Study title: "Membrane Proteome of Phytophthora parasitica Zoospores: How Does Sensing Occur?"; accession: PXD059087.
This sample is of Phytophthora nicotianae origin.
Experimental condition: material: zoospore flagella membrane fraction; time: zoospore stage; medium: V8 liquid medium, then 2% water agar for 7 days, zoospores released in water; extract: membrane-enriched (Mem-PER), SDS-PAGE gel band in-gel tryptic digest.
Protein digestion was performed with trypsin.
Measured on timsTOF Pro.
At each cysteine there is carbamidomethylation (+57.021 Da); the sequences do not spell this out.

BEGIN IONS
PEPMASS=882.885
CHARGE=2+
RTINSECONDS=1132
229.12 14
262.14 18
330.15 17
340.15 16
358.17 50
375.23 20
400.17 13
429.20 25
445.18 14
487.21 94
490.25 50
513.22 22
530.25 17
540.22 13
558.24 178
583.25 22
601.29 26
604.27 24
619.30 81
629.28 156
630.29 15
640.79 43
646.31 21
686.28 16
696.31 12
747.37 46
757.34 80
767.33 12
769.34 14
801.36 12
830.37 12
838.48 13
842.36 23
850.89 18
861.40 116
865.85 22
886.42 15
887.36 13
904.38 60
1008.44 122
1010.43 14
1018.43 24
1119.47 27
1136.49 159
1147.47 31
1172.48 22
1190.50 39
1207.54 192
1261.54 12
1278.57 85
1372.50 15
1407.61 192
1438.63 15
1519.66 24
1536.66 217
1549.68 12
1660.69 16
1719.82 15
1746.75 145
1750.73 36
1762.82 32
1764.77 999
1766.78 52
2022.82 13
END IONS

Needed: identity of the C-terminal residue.
Lysine (K).

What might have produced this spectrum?
  DLEEAAQM(ox)NQEDLDK (99%)

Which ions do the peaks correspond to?
1764.77 [precursor], 1536.66 [y13], 1207.54 [y10], 1407.61 [y12], 558.24 [b5], 1136.49 [y9], 629.28 [b6], 1008.44 [y8], 861.40 [y7], 487.21 [b4], 1278.57 [y11], 619.30 [y5], 757.34 [b7], 904.38 [b8], 490.25 [y4], 747.37 [y6], 1190.50 [y10-NH3], 1119.47 [y9-NH3], 601.29 [y5-H2O], 1018.43 [b9], 604.27 [y10 2+], 375.23 [y3], 850.89 [precursor-CH4SO 2+], 262.14 [y2], 530.25 [a5], 340.15 [b3-H2O], 229.12 [b2], 540.22 [b5-H2O], 887.36 [b8-NH3], 1261.54 [y11-NH3]

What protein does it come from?
Major facilitator superfamily (MFS) profile domain-containing protein (L917_04682, W2LNL3), residues 481 to 495 (not unique: other genes encoding it, 1).

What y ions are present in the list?
y2, y3, y4, y5, y6, y7, y8, y9, y10, y11, y12 and y13.